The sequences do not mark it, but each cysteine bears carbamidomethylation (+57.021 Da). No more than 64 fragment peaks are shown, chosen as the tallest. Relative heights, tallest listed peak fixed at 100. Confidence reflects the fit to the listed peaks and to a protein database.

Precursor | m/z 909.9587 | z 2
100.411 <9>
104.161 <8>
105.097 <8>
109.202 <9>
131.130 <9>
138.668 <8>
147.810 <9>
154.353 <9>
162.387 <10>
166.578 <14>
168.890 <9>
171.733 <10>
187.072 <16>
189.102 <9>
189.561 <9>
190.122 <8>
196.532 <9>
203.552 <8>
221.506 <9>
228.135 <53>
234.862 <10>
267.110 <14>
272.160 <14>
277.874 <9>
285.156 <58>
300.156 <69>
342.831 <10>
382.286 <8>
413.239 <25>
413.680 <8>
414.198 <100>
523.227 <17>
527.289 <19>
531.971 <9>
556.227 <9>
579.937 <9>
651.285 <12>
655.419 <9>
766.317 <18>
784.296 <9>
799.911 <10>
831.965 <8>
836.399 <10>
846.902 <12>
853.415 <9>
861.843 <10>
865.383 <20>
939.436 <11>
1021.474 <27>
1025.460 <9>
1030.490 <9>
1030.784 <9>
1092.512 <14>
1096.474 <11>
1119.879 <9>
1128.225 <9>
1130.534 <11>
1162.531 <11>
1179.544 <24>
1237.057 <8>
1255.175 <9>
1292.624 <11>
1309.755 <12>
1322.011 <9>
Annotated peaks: 523.227 y4, 651.285 y5 +Q, 766.317 y6 +D, 865.383 y7 +V, 1021.474 y9 +GV, 1092.512 y10 +A, 1179.544 y11 +S, 1292.624 y12 +L, 228.135 b2 +[Carbamyl]-AI, 285.156 b3 +G, 414.198 b4 +E, 527.289 b5 +L, 187.072 int(GE), 267.110 int(HE), 272.160 int(LSA), 300.156 int(IGE), 413.239 int(IGEL)
Best candidate: [Carbamyl]-AIGELLSAGVVDQHETH
P(correct): 0.99
Modified residues: carbamylation on the N-terminus
Formula: C77H123N23O28
Share of listed intensity explained: 53%
Backbone bonds with an ion: 11 of 16
Taxon: Homo sapiens
Order taken from the database: A1-I2, G9-V10, H14-H17

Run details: Biological source: Homo sapiens. Conditions of this sample: clinical group: histologically normal; time: adult; material: kidney; extract: basic reversed-phase peptide fractionation; method: basic reversed-phase fractionation, LTQ Orbitrap Velos; fraction: 22. The fragmentation method was HCD.